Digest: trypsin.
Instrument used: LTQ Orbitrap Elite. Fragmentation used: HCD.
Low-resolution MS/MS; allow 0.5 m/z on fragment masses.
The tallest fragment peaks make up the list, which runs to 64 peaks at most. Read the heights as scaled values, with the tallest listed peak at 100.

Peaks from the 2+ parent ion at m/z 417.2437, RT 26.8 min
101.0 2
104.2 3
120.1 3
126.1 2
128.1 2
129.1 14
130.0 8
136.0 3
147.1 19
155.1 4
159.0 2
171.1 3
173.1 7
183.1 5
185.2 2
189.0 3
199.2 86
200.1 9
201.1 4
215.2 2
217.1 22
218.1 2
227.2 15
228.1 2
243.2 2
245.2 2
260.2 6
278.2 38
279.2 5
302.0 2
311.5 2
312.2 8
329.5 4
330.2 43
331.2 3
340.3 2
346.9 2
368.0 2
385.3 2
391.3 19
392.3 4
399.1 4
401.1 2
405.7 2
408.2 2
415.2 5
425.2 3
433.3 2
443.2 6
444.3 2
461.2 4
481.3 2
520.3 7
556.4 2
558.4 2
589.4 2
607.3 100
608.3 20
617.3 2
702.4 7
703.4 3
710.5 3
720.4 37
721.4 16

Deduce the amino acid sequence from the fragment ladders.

The neutral mass is 832.473 Da for the 2+ precursor at m/z 417.2437.

Start at 19.018 (water plus a proton) and follow the y series from the C-terminus:
y1 147.1: +128.1 = K/Q
y2 278.2: +131.1 = M
y3 391.3: +113.1 = L/I
y4 520.3: +129.0 = E
y5 607.3: +87.0 = S
y6 720.4: +113.1 = L/I
Gap between the last y ion and the whole peptide (MH+): 113.1 = L/I

b series, read from the N-terminus, beginning at a proton (1.007):
b2 227.2: +226.2 = possibly E + P, or L/I + L/I
b4 443.2: +216.0 = possibly C + L/I, or D + T, or E + S
b5 556.4: +113.2 = L/I
What is left from the last b ion to MH+ less water: 259.1 = possibly C + R, or K/Q + M

Match = LLSEIMK, mass (calc.) = 832.473 Da. Telling L from I or K from Q takes more than these masses.

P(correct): 99%
Fragment assignments: imm M (104.2); y(1)-H2O (129.1); y(1) (147.1); a(2) (199.2); b(2) (227.2); y(2)-H2O (260.2); y(2) (278.2); y(3) (391.3); y(3) isotope (392.3); a(4) (415.2); b(4)-H2O (425.2); b(4) (443.2); b(4) isotope (444.3); y(4) (520.3); b(5) (556.4); y(5)-H2O (589.4); y(5) (607.3); y(5) isotope (608.3); y(6)-H2O (702.4); y(6) (720.4); y(6) isotope (721.4)